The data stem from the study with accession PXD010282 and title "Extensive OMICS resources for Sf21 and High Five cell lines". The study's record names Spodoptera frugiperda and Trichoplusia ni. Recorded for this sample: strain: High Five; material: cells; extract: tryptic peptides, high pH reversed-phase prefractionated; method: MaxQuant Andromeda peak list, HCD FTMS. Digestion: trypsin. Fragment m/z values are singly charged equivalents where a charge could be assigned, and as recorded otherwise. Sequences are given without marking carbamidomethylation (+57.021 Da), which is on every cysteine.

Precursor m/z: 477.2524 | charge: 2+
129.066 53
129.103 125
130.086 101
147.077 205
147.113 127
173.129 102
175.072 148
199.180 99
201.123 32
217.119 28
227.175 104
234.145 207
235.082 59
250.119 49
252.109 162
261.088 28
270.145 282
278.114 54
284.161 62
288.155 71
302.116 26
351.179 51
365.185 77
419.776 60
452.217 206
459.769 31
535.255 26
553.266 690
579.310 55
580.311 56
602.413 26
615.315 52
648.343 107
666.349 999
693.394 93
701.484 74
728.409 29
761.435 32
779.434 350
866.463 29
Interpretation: SSILTSMSK
Estimated probability: 0.99
Close rivals: n/a
Elemental formula: C39H72N10O15S
Order taken from the database: none
Peaks accounted for: 147.11 = y1; 234.15 = y2; 365.19 = y3; 452.22 = y4; 553.27 = y5; 666.35 = y6; 779.43 = y7; 866.46 = y8; 175.07 = b2; 288.16 = b3; 129.10 = y1-18; 130.09 = y1-17; 217.12 = y2-17; 535.26 = y5-18; 648.34 = y6-18; 270.15 = b3-18; 147.08 = a2; 173.13 = int. SI-28; 199.18 = int. IL-28; 201.12 = int. SI; 227.18 = int. IL